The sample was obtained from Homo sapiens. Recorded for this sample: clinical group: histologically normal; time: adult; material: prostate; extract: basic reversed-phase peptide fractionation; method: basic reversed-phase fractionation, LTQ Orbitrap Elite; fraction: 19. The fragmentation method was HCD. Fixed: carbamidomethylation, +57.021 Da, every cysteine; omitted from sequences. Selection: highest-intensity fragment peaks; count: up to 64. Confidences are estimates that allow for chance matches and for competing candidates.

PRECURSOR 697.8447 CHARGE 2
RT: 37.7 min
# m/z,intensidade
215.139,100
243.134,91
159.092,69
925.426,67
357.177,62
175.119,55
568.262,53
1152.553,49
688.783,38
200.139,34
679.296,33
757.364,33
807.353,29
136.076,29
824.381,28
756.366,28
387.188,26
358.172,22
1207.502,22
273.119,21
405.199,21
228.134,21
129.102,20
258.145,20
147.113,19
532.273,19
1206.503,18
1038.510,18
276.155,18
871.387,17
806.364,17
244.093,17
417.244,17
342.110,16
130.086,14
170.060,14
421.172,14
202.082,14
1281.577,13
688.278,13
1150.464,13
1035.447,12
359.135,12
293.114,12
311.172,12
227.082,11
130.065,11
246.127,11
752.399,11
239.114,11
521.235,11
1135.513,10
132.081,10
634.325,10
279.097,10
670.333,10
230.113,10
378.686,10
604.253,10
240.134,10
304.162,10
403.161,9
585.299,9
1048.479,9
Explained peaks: 129.10: y1-H2O | 130.09: y1-NH3 | 136.08: imm(Y) | 147.11: y1 | 200.14: NL-CO internal | 215.14: a2 | 228.13: NL internal | 230.11: TQ internal | 243.13: b2 | 244.09: EN internal | 258.15: y2-H2O | 276.16: y2 | 293.11: YE internal | 357.18: b3 | 358.17: TQQ internal | 387.19: y3-H2O | 403.16: QYE-H2O internal | 405.20: y3 | 421.17: QYE internal | 521.24: TQQY internal | 568.26: y4 | 679.30: y5-NH3 | 806.36: y6-H2O | 807.35: y6-NH3 | 824.38: y6 | 925.43: y7 | 1038.51: y8 | 1152.55: y9
Peptide: IENLTQQYEEK
Certainty: 99%
PTMs: none; Elemental formula: C60H95N15O23; Precursor error: +1.7 ppm; Share of listed intensity explained: 58%; Protein: Myosin-11 (MYH11, P35749); Taxon: Homo sapiens; Neutral mass: 1393.675 Da